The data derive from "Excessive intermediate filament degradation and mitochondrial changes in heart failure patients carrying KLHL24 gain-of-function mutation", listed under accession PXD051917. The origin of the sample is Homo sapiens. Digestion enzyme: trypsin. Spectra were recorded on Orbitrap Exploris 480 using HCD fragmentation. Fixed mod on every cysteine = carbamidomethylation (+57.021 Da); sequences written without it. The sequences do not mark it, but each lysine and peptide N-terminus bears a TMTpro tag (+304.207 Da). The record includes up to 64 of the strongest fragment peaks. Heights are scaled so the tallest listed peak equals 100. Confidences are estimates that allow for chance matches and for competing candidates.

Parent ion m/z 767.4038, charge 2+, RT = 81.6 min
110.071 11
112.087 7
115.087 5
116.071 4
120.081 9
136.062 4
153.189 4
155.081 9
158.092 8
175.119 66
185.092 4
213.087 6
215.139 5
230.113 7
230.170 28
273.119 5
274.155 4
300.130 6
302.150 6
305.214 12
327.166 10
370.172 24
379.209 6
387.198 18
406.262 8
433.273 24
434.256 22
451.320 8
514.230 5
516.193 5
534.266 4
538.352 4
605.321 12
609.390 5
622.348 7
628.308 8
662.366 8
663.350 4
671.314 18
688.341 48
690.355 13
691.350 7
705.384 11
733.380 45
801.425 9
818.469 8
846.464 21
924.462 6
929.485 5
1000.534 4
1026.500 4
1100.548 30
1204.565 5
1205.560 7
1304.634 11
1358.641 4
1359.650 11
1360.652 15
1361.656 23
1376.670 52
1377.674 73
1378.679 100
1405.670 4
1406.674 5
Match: EGNQIPGFPDR (confidence 99%)
Theoretical neutral mass: 1532.7908 Da
Mass error: +1.5 ppm
Matched intensity: 45%
Cleavages seen: 7 of 10
Observed mass: 1532.793 Da
Order not shown by the fragments: G2-N3, P6-G7, P9-D10
Peak annotations: 175.119 y1, 387.198 y3, 534.266 y4, 688.341 y6, 801.425 y7, 929.485 y8, 1100.548 y10, 434.256 b1, 605.321 b3, 733.380 b4, 846.464 b5, 1000.534 b7, 158.092 y1-NH3, 273.119 y2-NH3, 370.172 y3-NH3, 671.314 y6-NH3, 1026.500 y9-NH3, 406.262 a1, 705.384 a4, 818.469 a5, 300.130 GNQ internal, 302.150 PGF internal, 514.230 PGFPD internal, 112.087 Imm-R-NH3, 120.081 Imm-F, 305.214 cleaved tag